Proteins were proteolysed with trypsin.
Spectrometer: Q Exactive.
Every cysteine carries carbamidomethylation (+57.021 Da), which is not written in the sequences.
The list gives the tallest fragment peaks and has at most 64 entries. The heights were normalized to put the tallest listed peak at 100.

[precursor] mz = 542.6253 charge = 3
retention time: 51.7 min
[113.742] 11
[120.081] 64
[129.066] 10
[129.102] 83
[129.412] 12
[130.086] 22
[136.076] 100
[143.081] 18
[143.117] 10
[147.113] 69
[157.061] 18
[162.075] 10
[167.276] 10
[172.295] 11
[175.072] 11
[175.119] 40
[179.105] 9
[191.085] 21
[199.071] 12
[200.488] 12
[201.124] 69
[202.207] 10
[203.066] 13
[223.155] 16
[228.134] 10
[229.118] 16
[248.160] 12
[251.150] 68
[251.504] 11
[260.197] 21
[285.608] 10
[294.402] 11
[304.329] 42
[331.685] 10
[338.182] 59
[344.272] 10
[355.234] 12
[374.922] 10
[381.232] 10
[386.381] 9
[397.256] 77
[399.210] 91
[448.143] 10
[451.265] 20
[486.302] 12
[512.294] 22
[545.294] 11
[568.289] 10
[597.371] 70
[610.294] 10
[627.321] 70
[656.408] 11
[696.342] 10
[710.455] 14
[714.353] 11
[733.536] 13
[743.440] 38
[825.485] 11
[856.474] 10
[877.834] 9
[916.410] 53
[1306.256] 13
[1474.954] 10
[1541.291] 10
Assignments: 147.113 = y1 +K, 260.197 = y2 +L, 397.256 = y3 +H, 597.371 = y5 +SI, 710.455 = y6 +I, 825.485 = y7 +D, 399.210 = b3 +RQN, 512.294 = b4 +L, 627.321 = b5 +D, 714.353 = b6 +S, 916.410 = b8 +SD, 129.102 = y1-H2O, 130.086 = y1-NH3, 610.294 = b5-NH3, 696.342 = b6-H2O, 338.182 = int. SIH, 451.265 = int. ISIH
ID: RQNLDSSDISIHLK
P(correct): 99%
Mods: none
Chemical formula: C68H116N22O24
Precursor mass error: +0.5 ppm
Backbone bonds with an ion: 10 of 13
Residues the ladder does not order: R1-N3, S10-I11